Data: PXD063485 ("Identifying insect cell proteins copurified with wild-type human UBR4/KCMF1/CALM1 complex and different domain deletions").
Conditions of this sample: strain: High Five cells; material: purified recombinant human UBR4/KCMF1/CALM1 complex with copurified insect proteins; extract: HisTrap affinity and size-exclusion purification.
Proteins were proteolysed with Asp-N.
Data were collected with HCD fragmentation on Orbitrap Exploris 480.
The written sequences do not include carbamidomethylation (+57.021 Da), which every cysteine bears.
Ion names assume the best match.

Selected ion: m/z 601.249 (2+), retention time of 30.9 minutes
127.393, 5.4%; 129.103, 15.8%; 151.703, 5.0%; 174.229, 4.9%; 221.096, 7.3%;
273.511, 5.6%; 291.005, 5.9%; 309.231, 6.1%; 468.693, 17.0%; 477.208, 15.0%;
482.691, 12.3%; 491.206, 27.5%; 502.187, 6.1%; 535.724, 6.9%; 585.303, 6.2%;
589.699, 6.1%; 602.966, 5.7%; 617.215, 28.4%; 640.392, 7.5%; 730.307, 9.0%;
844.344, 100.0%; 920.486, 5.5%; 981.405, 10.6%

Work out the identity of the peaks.
y2 at 221.096, b4 at 502.187, b5 at 617.215, b6 at 730.307, b7 at 844.344, b8 at 981.405, b8²⁺ at 491.206, b8-NH3²⁺ at 482.691

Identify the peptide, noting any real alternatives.
DRDDDINHMA (firm)

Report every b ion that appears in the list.
b4, b5, b6, b7 and b8.

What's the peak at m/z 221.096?
Identity of m/z 221.096: y2 - the last 2 residues (MA), charge 1+.